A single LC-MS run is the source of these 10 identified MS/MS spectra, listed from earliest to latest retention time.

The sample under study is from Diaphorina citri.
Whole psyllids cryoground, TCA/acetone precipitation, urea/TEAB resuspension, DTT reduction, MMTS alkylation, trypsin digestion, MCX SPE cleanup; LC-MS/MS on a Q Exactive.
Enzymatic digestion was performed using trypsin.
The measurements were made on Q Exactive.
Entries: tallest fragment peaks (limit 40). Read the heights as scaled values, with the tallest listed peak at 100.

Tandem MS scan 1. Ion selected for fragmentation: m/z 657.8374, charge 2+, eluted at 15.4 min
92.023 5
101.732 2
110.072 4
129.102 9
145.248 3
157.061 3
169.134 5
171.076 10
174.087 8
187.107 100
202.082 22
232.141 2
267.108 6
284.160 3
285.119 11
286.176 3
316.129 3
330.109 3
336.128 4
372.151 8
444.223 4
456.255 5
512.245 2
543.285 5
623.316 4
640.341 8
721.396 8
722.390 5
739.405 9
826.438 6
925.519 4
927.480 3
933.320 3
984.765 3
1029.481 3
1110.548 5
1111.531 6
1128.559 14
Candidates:
1. NSTSPVSNNKVPA: fairly confident, 90%
Calculated mass: 1313.6575 Da
Mass error: +2.1 ppm
Bond coverage: 4 of 12
Assigned peaks:
92.023 5 ?
101.732 2 ?
110.072 4 ?
129.102 9 ?
145.248 3 ?
157.061 3 ?
169.134 5 ?
171.076 10 ?
174.087 8 a2
187.107 100 y2
202.082 22 b2
232.141 2 ?
267.108 6 ?
284.160 3 SPV internal
285.119 11 b3-H2O
286.176 3 y3
316.129 3 ?
330.109 3 ?
336.128 4 ?
372.151 8 b4-H2O
444.223 4 SNNK internal
456.255 5 NNKV internal
512.245 2 PVSNN internal
543.285 5 ?
623.316 4 ?
640.341 8 PVSNNK internal
721.396 8 ?
722.390 5 ?
739.405 9 ?
826.438 6 ?
925.519 4 y9
927.480 3 ?
933.320 3 ?
984.765 3 ?
1029.481 3 b10
1110.548 5 b11-H2O
1111.531 6 b11-NH3
1128.559 14 b11

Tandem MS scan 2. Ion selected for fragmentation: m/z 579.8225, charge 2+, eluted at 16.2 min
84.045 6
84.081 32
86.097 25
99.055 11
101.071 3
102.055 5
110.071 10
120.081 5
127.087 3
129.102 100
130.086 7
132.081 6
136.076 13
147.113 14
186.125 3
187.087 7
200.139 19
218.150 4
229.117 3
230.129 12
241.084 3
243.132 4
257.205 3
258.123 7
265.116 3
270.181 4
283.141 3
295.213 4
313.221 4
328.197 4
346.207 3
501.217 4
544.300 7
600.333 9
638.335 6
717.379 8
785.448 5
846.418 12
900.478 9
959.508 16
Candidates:
1. AKLEEEIQAK: confident, 99%
Calculated mass: 1157.6292 Da
Mass error: +1.1 ppm
Bond coverage: 7 of 9
Assigned peaks:
84.045 6 Imm-E-H2O
84.081 32 Imm-K-NH3
86.097 25 Imm-L/I
99.055 11 ?
101.071 3 Imm-Q
102.055 5 Imm-E
110.071 10 ?
120.081 5 ?
127.087 3 ?
129.102 100 y1-H2O
130.086 7 y1-NH3
132.081 6 ?
136.076 13 ?
147.113 14 y1
186.125 3 ?
187.087 7 ?
200.139 19 b2
218.150 4 y2
229.117 3 ?
230.129 12 ?
241.084 3 ?
243.132 4 ?
257.205 3 ?
258.123 7 ?
265.116 3 ?
270.181 4 ?
283.141 3 ?
295.213 4 b3-H2O
313.221 4 b3
328.197 4 y3-H2O
346.207 3 y3
501.217 4 LEEE internal
544.300 7 y9^2+
600.333 9 ?
638.335 6 ?
717.379 8 y6
785.448 5 ?
846.418 12 y7
900.478 9 ?
959.508 16 y8

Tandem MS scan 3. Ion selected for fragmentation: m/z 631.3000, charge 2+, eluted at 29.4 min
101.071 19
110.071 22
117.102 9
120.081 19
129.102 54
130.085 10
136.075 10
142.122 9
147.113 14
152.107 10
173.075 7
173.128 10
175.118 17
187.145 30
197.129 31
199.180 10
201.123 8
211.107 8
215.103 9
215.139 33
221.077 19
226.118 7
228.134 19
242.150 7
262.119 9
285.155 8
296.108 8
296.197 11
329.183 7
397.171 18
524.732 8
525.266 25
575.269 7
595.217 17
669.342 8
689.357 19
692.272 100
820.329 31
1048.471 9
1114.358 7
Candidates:
1. LTVQGAPPSDKC(mmts): fairly confident, 90%
Calculated mass: 1260.5842 Da
Mass error: +1.0 ppm
Bond coverage: 5 of 11
Assigned peaks:
101.071 19 Imm-Q
110.071 22 ?
117.102 9 ?
120.081 19 ?
129.102 54 ?
130.085 10 ?
136.075 10 ?
142.122 9 ?
147.113 14 ?
152.107 10 ?
173.075 7 ?
173.128 10 ?
175.118 17 ?
187.145 30 a2
197.129 31 b2-H2O
199.180 10 ?
201.123 8 ?
211.107 8 ?
215.103 9 ?
215.139 33 b2
221.077 19 ?
226.118 7 GAP internal
228.134 19 ?
242.150 7 ?
262.119 9 ?
285.155 8 VQG internal
296.108 8 y2
296.197 11 b3-H2O
329.183 7 TVQ internal
397.171 18 PPSD internal
524.732 8 ?
525.266 25 PPSDK internal
575.269 7 ?
595.217 17 y5
669.342 8 ?
689.357 19 ?
692.272 100 y6
820.329 31 y8
1048.471 9 ?
1114.358 7 ?

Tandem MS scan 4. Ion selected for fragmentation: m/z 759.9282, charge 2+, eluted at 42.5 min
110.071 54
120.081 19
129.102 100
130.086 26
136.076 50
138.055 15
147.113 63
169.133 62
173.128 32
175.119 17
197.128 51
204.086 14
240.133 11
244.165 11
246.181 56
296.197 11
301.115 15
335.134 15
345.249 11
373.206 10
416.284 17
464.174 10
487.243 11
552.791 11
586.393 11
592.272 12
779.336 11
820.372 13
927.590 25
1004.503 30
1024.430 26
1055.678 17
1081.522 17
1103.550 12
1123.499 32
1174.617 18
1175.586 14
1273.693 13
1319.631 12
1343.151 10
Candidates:
1. YGNEKDLLAVAVVK: confident, 99%
Calculated mass: 1517.8453 Da
Mass error: -2.3 ppm
Bond coverage: 10 of 13
Assigned peaks:
110.071 54 ?
120.081 19 ?
129.102 100 y1-H2O
130.086 26 y1-NH3
136.076 50 Imm-Y
138.055 15 ?
147.113 63 y1
169.133 62 ?
173.128 32 ?
175.119 17 ?
197.128 51 ?
204.086 14 ?
240.133 11 ?
244.165 11 ?
246.181 56 y2
296.197 11 ?
301.115 15 GNE internal
335.134 15 b3
345.249 11 y3
373.206 10 ?
416.284 17 y4
464.174 10 b4
487.243 11 ?
552.791 11 ?
586.393 11 y6
592.272 12 b5
779.336 11 ?
820.372 13 b7
927.590 25 y9
1004.503 30 b9
1024.430 26 ?
1055.678 17 y10
1081.522 17 ?
1103.550 12 ?
1123.499 32 ?
1174.617 18 b11
1175.586 14 ?
1273.693 13 b12
1319.631 12 ?
1343.151 10 ?

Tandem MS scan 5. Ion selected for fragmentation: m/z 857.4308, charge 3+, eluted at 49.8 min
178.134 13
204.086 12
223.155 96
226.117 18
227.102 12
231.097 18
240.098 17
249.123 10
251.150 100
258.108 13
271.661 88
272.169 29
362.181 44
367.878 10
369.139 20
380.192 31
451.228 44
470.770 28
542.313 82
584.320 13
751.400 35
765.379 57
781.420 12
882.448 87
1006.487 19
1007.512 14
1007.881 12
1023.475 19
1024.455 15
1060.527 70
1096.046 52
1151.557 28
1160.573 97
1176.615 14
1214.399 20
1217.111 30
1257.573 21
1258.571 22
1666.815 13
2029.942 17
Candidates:
1. HLEAPQETINQFQYITDPNRR: fairly confident, 90%
Calculated mass: 2569.2673 Da
Mass error: +1.3 ppm
Bond coverage: 5 of 20
Assigned peaks:
178.134 13 ?
204.086 12 ?
223.155 96 a2
226.117 18 b4^2+
227.102 12 ?
231.097 18 ET internal
240.098 17 QE-H2O internal
249.123 10 ?
251.150 100 b2
258.108 13 QE internal
271.661 88 y4^2+
272.169 29 ?
362.181 44 b3-H2O
367.878 10 ?
369.139 20 ?
380.192 31 b3
451.228 44 b4
470.770 28 ?
542.313 82 y4
584.320 13 ?
751.400 35 ?
765.379 57 ?
781.420 12 ?
882.448 87 ?
1006.487 19 ?
1007.512 14 ?
1007.881 12 ?
1023.475 19 ?
1024.455 15 ?
1060.527 70 y17^2+
1096.046 52 y18^2+
1151.557 28 y19-H2O^2+
1160.573 97 y19^2+
1176.615 14 ?
1214.399 20 ?
1217.111 30 y20^2+
1257.573 21 ?
1258.571 22 ?
1666.815 13 ?
2029.942 17 ?

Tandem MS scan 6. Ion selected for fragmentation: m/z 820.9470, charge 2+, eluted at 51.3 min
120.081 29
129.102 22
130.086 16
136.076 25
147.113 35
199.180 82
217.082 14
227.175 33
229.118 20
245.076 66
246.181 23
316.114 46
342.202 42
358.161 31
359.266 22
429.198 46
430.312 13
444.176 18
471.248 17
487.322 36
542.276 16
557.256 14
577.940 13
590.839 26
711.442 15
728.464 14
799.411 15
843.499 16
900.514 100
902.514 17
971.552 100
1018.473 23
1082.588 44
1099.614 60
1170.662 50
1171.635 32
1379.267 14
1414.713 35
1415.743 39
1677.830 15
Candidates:
1. ILDEAQAGDQLGALVK: confident, 99%
Calculated mass: 1639.8781 Da
Mass error: +0.8 ppm
Bond coverage: 12 of 15
Assigned peaks:
120.081 29 ?
129.102 22 y1-H2O
130.086 16 y1-NH3
136.076 25 ?
147.113 35 y1
199.180 82 a2
217.082 14 DE-CO internal
227.175 33 b2
229.118 20 LD internal
245.076 66 DE internal
246.181 23 y2
316.114 46 DEA internal
342.202 42 b3
358.161 31 LDE internal
359.266 22 y3
429.198 46 LDEA internal
430.312 13 ?
444.176 18 ?
471.248 17 b4
487.322 36 y5
542.276 16 b5
557.256 14 ?
577.940 13 ?
590.839 26 ?
711.442 15 y7-NH3
728.464 14 y7
799.411 15 ?
843.499 16 y8
900.514 100 y9
902.514 17 ?
971.552 100 y10
1018.473 23 ?
1082.588 44 y11-NH3
1099.614 60 y11
1170.662 50 y12
1171.635 32 ?
1379.267 14 ?
1414.713 35 y14
1415.743 39 ?
1677.830 15 ?

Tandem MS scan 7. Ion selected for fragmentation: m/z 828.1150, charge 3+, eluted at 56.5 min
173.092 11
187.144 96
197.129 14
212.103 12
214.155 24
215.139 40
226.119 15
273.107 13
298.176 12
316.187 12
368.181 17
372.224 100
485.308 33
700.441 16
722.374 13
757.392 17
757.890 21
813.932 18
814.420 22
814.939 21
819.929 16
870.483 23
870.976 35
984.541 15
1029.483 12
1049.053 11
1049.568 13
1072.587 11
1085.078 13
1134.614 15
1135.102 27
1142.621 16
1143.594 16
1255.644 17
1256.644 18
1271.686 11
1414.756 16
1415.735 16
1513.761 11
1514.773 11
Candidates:
1. TLTAENILIATGGRPNYPDIPGAK: fairly confident, 90%
Calculated mass: 2481.3227 Da
Mass error: +0.2 ppm
Bond coverage: 7 of 23
Assigned peaks:
173.092 11 TA internal
187.144 96 a2
197.129 14 b2-H2O
212.103 12 PN internal
214.155 24 ?
215.139 40 b2
226.119 15 PGA internal
273.107 13 ?
298.176 12 b3-H2O
316.187 12 b3
368.181 17 ?
372.224 100 y4
485.308 33 y5
700.441 16 ?
722.374 13 ?
757.392 17 y15^2+
757.890 21 y15^2+ iso1
813.932 18 y16^2+
814.420 22 ?
814.939 21 ?
819.929 16 ?
870.483 23 y17^2+
870.976 35 ?
984.541 15 ?
1029.483 12 ?
1049.053 11 ?
1049.568 13 ?
1072.587 11 ?
1085.078 13 ?
1134.614 15 ?
1135.102 27 ?
1142.621 16 ?
1143.594 16 ?
1255.644 17 ?
1256.644 18 ?
1271.686 11 ?
1414.756 16 ?
1415.735 16 ?
1513.761 11 ?
1514.773 11 ?

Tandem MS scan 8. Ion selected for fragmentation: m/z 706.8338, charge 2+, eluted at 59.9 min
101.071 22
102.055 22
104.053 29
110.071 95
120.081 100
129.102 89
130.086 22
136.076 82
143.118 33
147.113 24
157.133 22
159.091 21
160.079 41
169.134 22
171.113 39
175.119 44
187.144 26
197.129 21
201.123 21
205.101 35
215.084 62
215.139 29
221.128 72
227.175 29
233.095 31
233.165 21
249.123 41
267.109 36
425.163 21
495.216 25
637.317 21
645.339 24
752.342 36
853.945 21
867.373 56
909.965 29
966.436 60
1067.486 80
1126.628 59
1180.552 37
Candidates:
1. MTLTVDDIVC(mmts)TR: confident, 99%
Calculated mass: 1411.6509 Da
Mass error: +1.5 ppm
Bond coverage: 8 of 11
Assigned peaks:
101.071 22 ?
102.055 22 ?
104.053 29 Imm-M
110.071 95 ?
120.081 100 ?
129.102 89 ?
130.086 22 ?
136.076 82 ?
143.118 33 ?
147.113 24 ?
157.133 22 ?
159.091 21 ?
160.079 41 ?
169.134 22 ?
171.113 39 ?
175.119 44 y1
187.144 26 ?
197.129 21 ?
201.123 21 ?
205.101 35 a2
215.084 62 b2-H2O
215.139 29 ?
221.128 72 ?
227.175 29 ?
233.095 31 b2
233.165 21 ?
249.123 41 ?
267.109 36 ?
425.163 21 y3
495.216 25 ?
637.317 21 y5
645.339 24 ?
752.342 36 y6
853.945 21 ?
867.373 56 y7
909.965 29 ?
966.436 60 y8
1067.486 80 y9
1126.628 59 ?
1180.552 37 ?

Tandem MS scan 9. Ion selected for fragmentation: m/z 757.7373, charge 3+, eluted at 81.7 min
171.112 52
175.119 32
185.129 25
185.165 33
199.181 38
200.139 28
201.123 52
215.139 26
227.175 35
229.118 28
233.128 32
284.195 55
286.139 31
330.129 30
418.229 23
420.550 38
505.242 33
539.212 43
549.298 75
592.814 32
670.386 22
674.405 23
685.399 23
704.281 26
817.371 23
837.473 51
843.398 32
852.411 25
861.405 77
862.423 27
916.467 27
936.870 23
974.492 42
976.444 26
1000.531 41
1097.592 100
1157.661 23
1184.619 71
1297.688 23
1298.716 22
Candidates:
1. LDGASAFAGAIISPYYDSLLVK: fairly confident, 90%
Calculated mass: 2270.1835 Da
Mass error: +2.9 ppm
Bond coverage: 9 of 21
Assigned peaks:
171.112 52 ?
175.119 32 ?
185.129 25 AI internal
185.165 33 ?
199.181 38 II-CO internal
200.139 28 ?
201.123 52 a2
215.139 26 ?
227.175 35 II internal
229.118 28 b2
233.128 32 ?
284.195 55 ?
286.139 31 b3
330.129 30 ?
418.229 23 ?
420.550 38 ?
505.242 33 ?
539.212 43 PYYD internal
549.298 75 y9^2+
592.814 32 y10^2+
670.386 22 ?
674.405 23 y6
685.399 23 ?
704.281 26 ?
817.371 23 ?
837.473 51 y7
843.398 32 b10-H2O
852.411 25 ?
861.405 77 b10
862.423 27 ?
916.467 27 ?
936.870 23 ?
974.492 42 b11
976.444 26 ?
1000.531 41 y8
1097.592 100 y9
1157.661 23 ?
1184.619 71 y10
1297.688 23 y11
1298.716 22 ?

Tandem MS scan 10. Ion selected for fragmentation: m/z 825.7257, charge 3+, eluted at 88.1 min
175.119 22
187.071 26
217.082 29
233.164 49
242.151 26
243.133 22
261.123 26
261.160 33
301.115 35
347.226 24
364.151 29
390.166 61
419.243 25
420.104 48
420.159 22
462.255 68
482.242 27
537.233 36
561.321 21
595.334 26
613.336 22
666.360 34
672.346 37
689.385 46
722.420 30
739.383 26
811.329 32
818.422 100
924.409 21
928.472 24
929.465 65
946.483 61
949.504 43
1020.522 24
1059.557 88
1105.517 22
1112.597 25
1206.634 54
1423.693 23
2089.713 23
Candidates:
1. DANFTDFLESEFLQEQVDSIK: confident, 99%
Calculated mass: 2474.1489 Da
Mass error: +2.6 ppm
Bond coverage: 12 of 20
Assigned peaks:
175.119 22 ?
187.071 26 b2
217.082 29 TD internal
233.164 49 FL-CO internal
242.151 26 LQ internal
243.133 22 LE internal
261.123 26 ?
261.160 33 FL internal
301.115 35 b3
347.226 24 y3
364.151 29 FTD internal
390.166 61 ?
419.243 25 ?
420.104 48 ?
420.159 22 ?
462.255 68 y4
482.242 27 ?
537.233 36 ?
561.321 21 y5
595.334 26 ?
613.336 22 ?
666.360 34 ?
672.346 37 y6-NH3
689.385 46 y6
722.420 30 ?
739.383 26 ?
811.329 32 b7
818.422 100 y7
924.409 21 b8
928.472 24 y8-H2O
929.465 65 y8-NH3
946.483 61 y8
949.504 43 ?
1020.522 24 ?
1059.557 88 y9
1105.517 22 ?
1112.597 25 ?
1206.634 54 y10
1423.693 23 ?
2089.713 23 ?